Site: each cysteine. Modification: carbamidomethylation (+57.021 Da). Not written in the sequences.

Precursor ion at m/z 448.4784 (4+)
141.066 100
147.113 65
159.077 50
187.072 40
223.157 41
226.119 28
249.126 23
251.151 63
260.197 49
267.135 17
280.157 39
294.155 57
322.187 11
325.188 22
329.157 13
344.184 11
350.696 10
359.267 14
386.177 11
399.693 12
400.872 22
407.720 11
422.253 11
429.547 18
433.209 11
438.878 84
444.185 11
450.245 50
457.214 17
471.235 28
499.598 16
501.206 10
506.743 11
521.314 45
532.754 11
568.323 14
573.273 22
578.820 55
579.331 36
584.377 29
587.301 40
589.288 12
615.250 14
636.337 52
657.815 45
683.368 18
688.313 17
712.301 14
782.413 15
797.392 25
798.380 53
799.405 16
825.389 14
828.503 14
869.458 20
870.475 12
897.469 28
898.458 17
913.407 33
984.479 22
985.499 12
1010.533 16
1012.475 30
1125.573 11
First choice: HLAQHLNNDRN[+0.9840]PLFT, 50%; or HLAQHLNN[+0.9840]DRNPLFT, 40%; or HLAQHLN[+0.9840]NDRNPLFT, 10%
These differ only in where the modification sits.
Protein: Semenogelin-1 (SEMG1, P04279)
Position in protein: 448-462
Observed mass: 1789.884 Da
Peak annotations (first sequence): 223.16 a2, 249.13 y2-H2O, 251.15 b2, 267.14 y2, 294.16 b5++, 322.19 b3, 350.70 b6++, 386.18 internal NDR, 407.72 b7++, 422.25 a4, 438.88 b11+++, 450.25 b4, 471.24 b12+++, 501.21 internal NDRN[+0.9840], 587.30 b5, 657.82 b11++, 683.37 b6-NH3, 797.39 b7-NH3

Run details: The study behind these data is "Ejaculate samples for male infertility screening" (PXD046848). The sample is from Homo sapiens. Sample conditions: material: whole ejaculate; clinical group: healthy normozoospermic fertile. Protease for the digest: trypsin. MS used: Q Exactive HF.